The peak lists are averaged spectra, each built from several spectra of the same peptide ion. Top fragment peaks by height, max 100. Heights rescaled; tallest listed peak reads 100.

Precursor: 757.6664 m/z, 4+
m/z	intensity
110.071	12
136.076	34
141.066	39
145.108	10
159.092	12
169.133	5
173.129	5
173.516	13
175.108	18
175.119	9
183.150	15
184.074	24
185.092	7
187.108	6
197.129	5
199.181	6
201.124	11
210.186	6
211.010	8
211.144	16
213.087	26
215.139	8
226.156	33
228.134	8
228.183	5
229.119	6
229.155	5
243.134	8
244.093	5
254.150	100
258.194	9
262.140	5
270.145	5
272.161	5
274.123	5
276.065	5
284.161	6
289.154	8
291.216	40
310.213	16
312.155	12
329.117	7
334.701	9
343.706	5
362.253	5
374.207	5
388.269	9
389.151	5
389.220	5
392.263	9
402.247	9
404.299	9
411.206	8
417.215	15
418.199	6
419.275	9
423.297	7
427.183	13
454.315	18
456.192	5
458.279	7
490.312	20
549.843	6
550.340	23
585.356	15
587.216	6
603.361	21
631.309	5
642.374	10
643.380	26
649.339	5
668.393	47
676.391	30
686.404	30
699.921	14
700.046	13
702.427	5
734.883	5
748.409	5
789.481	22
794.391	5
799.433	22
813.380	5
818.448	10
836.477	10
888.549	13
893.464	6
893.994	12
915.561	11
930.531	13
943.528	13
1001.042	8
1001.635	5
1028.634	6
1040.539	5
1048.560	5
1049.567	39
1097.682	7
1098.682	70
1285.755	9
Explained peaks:
145.108 → intact tag
159.092 → imm. W
258.194 → b1
291.216 → y1
312.155 → internal PDV
389.151 → internal DC(+57.02)L
392.263 → y2
427.183 → internal PDVD
454.315 → b3
458.279 → y7^2+
550.340 → y9^2+
585.356 → b4
587.216 → internal PDVDC(+57.02)
603.361 → y4
643.380 → y10^2+
668.393 → b5-H2O
686.404 → b5
699.921 → y11^2+
700.046 → y17^3+
702.427 → y5
799.433 → b6-H2O
836.477 → y13^2+
893.994 → y14^2+
930.531 → b7
943.528 → y15^2+
1001.042 → y16^2+
1028.634 → y8
1049.567 → y17^2+
1285.755 → y10
Possible sequences: {"(+144.10)-LPVMTMIPDVDC(+57.02)LLWAIGRVPNTK(+144.10)": "firm"}
Theoretical neutral mass: 3026.6363 Da | Cleavages seen: 18 of 23

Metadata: Derived from Plasmodium falciparum. These are HCD spectra.